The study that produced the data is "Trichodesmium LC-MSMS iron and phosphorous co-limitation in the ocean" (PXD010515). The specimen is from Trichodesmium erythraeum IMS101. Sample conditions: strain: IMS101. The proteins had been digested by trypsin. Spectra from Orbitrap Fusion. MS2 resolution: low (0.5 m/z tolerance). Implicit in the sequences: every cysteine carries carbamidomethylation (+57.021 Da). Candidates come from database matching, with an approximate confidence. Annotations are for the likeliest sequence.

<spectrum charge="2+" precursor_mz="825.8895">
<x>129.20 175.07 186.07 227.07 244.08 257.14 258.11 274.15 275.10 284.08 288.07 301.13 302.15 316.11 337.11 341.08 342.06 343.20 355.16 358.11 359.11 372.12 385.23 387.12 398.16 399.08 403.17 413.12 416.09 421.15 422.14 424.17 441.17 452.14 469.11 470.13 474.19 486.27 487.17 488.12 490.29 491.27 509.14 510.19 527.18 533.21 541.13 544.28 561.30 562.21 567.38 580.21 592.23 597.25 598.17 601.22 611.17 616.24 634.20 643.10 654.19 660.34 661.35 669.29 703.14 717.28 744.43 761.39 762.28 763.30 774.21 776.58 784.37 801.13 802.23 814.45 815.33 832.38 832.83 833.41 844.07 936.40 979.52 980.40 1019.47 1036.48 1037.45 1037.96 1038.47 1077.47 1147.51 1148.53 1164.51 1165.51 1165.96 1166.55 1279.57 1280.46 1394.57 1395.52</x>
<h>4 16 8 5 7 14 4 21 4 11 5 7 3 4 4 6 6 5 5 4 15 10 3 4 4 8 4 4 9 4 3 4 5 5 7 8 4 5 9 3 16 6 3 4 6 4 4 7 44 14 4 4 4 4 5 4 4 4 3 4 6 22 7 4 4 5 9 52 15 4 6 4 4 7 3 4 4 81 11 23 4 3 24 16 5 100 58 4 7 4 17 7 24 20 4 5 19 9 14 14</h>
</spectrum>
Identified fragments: 1036.48 (y10), 832.38 (y8), 1037.45 (y10 M+1), 761.39 (y7), 561.30 (y5), 979.52 (y9), 1164.51 (y11), 660.34 (y6), 274.15 (y2), 1165.51 (y11 M+1), 1279.57 (y12), 1147.51 (y11-NH3), 980.40 (y9 M+1), 490.29 (y4), 175.07 (y1), 762.28 (y7 M+1), 1394.57 (y13), 562.21 (y5 M+1), 1395.52 (y13 M+1), 257.14 (b3), 372.12 (b4), 487.17 (b5), 744.43 (y7-NH3), 1280.46 (y12 M+1), 470.13 (b5-NH3), 661.35 (y6 M+1), 469.11 (b5-H2O), 1148.53 (y11-NH3 M+1), 544.28 (y5-NH3), 491.27 (y4 M+1), 654.19 (b7-H2O), 598.17 (b6-NH3), 1019.47 (y10-NH3), 355.16 (b4-NH3), 403.17 (y3), 814.45 (y8-H2O), 597.25 (b6-H2O), 488.12 (b5 M+1), 385.23 (y3-H2O)
Proposed peptide: AGQDDQGFATVASEVR (99%)
Chemical formula: C68H107N21O27
Theoretical neutral mass: 1649.7645 Da
Precursor mass error: -0.0 ppm
Share of listed intensity explained: 69%
Bond coverage: 13 of 15
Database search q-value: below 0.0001
Protein match: Methyl-accepting chemotaxis sensory transducer with GAF sensor (Tery_0715, Q118C6)
Location: 1170-1185
Protein's organism: Trichodesmium erythraeum
Residues the ladder does not order: A1-Q3